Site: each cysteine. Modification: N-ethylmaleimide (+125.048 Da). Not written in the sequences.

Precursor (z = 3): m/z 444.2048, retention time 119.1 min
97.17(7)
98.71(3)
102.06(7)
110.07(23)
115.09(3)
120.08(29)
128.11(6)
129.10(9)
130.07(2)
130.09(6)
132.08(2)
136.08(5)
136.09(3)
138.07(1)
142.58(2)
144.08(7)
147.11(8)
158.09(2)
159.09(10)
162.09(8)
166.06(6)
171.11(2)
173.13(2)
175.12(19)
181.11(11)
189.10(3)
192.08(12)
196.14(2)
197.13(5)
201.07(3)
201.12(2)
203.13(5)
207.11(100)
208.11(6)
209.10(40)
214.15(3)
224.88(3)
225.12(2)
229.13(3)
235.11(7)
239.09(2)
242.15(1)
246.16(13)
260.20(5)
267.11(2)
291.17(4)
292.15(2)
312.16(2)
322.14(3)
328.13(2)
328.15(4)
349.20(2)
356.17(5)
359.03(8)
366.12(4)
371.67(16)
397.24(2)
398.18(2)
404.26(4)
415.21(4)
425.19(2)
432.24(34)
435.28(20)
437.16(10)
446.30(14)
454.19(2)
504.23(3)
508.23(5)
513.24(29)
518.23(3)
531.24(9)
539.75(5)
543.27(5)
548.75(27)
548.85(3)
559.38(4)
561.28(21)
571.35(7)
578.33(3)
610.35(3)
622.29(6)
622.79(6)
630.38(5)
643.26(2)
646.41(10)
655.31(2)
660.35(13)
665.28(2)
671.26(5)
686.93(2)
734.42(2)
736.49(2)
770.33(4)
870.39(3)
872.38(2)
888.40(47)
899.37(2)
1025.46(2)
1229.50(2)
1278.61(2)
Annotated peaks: y1 = 175.12; y2 = 246.16; y3 = 432.24; y4 = 561.28; y5 = 660.35; y6 = 888.40; y7 = 1025.46; y7^2+ = 513.24; y8^2+ = 548.75; y9^2+ = 622.29; b2 = 235.11; b5 = 671.26; b6 = 770.33; b7 = 899.37; y1-NH3 = 158.09; y2-NH3 = 229.13; y3-NH3 = 415.21; y3-NH3^2+ = 208.11; y4-H2O = 543.27; y6-H2O = 870.39; y7-H2O^2+ = 504.23; y8-H2O^2+ = 539.75; b4-H2O = 425.19; a2 = 207.11; a5 = 643.26; internal AH-CO = 181.11; internal AH = 209.10; internal CV = 328.13; internal FAH = 356.17; internal HC = 366.12; internal AHC = 437.16; imm. E = 102.06; imm. H = 110.07; imm. F = 120.08; imm. W = 159.09; y9^2+ 13C = 622.79
Call: SFAHCVEWAR
Estimated probability: 99%
Other contenders: none
Calculated monoisotopic mass: 1329.5924 Da
Mass error: +0.1 ppm
Bonds covered: 9 of 9
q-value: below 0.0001
Protein's organism: Drosophila melanogaster
Order not fixed by the main ion series: none

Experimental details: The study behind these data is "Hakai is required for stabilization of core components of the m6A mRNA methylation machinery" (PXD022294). The sample was obtained from Drosophila melanogaster. Experimental condition: strain: S2R+; material: cells; genotype: control knockdown (lacZ dsRNA). For digestion, trypsin was used. Instrument: Q Exactive Plus; fragmentation: HCD.